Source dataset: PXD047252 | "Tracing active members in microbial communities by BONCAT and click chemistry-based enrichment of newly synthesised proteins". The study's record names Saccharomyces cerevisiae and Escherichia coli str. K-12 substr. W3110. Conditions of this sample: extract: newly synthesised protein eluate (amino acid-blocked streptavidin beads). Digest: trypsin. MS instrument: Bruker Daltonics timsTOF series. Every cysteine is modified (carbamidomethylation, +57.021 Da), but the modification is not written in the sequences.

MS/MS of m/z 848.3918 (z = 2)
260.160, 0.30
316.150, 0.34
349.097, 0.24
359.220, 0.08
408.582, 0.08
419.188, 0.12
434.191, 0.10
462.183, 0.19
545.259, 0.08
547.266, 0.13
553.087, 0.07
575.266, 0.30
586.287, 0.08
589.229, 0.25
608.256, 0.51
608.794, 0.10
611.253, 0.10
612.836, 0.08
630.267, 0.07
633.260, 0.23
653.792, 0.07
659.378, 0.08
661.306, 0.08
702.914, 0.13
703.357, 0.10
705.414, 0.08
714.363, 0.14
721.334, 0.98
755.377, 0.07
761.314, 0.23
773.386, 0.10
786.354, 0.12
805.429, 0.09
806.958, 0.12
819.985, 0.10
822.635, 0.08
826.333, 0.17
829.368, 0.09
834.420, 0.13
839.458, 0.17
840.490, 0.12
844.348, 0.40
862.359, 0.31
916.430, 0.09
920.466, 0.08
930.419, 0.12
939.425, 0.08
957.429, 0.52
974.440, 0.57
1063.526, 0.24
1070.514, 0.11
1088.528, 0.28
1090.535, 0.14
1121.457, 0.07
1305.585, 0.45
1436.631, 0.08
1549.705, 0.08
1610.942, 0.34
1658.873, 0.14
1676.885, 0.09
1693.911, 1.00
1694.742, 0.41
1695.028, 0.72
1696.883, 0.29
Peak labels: 260.160 (y2) | 608.256 (y5) | 721.334 (y6) | 834.420 (y7) | 1063.526 (y9) | 316.150 (b3) | 633.260 (b6) | 761.314 (b7) | 862.359 (b8) | 1088.528 (b10) | 1305.585 (b12) | 1436.631 (b13) | 1549.705 (b14) | 844.348 (b8-H2O) | 957.429 (b9-H2O) | 1070.514 (b10-H2O) | 349.097 (CGM internal) | 462.183 (LCGM internal)
Peptide: SDLMGEQTILCGMLQ (prob. 99%)
Calculated monoisotopic mass: 1694.7678 Da | Bonds covered: 9 of 14 | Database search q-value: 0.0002 | Protein: Ketol-acid reductoisomerase (NADP(+)) (ilvC, P58256) | Organism: Escherichia coli